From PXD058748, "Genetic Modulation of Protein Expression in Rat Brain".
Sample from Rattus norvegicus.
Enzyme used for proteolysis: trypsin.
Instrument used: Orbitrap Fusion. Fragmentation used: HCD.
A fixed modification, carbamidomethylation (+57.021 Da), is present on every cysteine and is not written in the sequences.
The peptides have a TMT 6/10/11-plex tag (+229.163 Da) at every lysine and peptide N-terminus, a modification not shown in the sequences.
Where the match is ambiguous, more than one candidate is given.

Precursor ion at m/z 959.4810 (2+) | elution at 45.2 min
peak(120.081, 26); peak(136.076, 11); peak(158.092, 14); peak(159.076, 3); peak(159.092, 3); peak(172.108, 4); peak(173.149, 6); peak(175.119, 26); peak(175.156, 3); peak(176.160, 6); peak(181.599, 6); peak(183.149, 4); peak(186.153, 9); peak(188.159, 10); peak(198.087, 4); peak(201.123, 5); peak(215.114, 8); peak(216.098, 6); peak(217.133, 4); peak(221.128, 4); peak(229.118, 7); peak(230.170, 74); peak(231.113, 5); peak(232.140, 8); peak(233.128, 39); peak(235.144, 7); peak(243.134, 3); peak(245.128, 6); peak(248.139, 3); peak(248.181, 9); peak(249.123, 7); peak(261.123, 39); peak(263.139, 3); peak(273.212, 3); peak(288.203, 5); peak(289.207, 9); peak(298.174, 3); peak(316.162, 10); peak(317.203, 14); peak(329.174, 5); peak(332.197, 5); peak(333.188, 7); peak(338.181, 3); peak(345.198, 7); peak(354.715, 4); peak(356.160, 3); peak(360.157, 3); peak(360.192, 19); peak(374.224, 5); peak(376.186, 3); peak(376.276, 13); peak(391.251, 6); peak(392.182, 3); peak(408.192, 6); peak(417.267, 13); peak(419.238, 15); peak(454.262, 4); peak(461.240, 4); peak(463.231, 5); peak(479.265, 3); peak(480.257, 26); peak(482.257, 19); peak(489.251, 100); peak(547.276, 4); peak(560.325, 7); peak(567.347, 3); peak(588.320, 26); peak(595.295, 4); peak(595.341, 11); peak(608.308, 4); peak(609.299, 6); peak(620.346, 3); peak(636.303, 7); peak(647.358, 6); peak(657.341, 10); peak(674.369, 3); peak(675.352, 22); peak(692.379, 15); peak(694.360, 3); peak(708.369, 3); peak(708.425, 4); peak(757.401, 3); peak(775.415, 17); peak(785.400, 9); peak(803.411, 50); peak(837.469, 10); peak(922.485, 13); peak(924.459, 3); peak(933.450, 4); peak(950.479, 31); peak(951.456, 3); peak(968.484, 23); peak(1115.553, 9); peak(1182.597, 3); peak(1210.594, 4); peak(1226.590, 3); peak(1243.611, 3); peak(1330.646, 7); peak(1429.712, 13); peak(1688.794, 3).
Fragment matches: immonium F at 120.081 | immonium Y at 136.076 | y1-NH3 at 158.092 | internal TG at 159.076 | y1 at 175.119 | internal SQ-H2O at 198.087 | internal VE-CO at 201.123 | y2-NH3 at 215.114 | internal SQ at 216.098 | internal FP-CO at 217.133 | internal FT-CO at 221.128 | internal VE at 229.118 | intact tag at 230.170 | internal FT-H2O at 231.113 | y2 at 232.140 | internal PY-CO at 233.128 | internal YV-CO at 235.144 | internal FP at 245.128 | internal FT at 249.123 | internal PY at 261.123 | internal YV at 263.139 | a1 at 289.207 | y3-NH3 at 316.162 | b1 at 317.203 | y3 at 333.188 | internal PYV at 360.192 | b2 at 374.224 | internal VEF at 376.186 | internal YVE at 392.182 | internal FPY at 408.192 | y4-NH3 at 463.231 | y4 at 480.257 | b3 at 489.251 | a4 at 560.325 | b4 at 588.320 | y5 at 609.299 | internal PYVEF at 636.303 | a5 at 647.358 | b5-H2O at 657.341 | b5 at 675.352 | y6 at 708.369 | a6 at 775.415 | b6-H2O at 785.400 | b6 at 803.411 | a7 at 922.485 | b7-NH3 at 933.450 | b7 at 950.479 | y8-NH3 at 951.456 | y8 at 968.484 | y9 at 1115.553 | a9 at 1182.597 | b9 at 1210.594 | y10-NH3 at 1226.590 | y10 at 1243.611 | y11 at 1330.646 | y12 at 1429.712
Top candidate: SGDVSQFPYVEFTGR
Confidence in the match: 99%
PTMs: only the fixed ones | Chemical formula: C84[13C]4H129N20[15N]O27 | Explained intensity: 76% | Bond coverage: 13 of 14 | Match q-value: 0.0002 | From protein: Transmembrane protein 106B (Tmem106b, Q6AYA5) | Taxon: Rattus norvegicus | Neutral mass: 1916.947 Da